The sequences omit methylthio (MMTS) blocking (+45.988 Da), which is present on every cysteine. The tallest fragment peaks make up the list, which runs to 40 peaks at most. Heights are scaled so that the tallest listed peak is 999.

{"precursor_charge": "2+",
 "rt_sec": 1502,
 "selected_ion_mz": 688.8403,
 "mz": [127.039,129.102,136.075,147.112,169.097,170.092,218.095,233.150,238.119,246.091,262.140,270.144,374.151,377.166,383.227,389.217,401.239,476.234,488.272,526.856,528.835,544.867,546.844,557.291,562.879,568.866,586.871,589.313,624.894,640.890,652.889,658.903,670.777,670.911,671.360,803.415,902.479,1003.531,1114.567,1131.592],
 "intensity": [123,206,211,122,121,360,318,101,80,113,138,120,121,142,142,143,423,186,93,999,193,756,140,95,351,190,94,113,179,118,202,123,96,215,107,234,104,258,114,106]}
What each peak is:
- 147.112: y1
- 262.140: y2
- 377.166: y3
- 476.234: y4
- 589.313: y5
- 803.415: y7
- 902.479: y8
- 1003.531: y9
- 1131.592: y10
- 246.091: b2
- 374.151: b3
- 129.102: y1-H2O
- 671.360: y6-NH3
- 1114.567: y10-NH3
- 557.291: y10-H2O^2
- 218.095: a2
Top candidate: NMQTVDVIVDDK - 99%
Modified residues: none
Chemical formula: C57H97N15O22S
Monoisotopic mass: 1375.6653 Da
Precursor mass error: +0.5 ppm
Bond coverage: 9 of 11
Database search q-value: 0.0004

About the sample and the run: Protease: trypsin. The measurements used Orbitrap Exploris 480 as the mass spectrometer and HCD for fragmentation.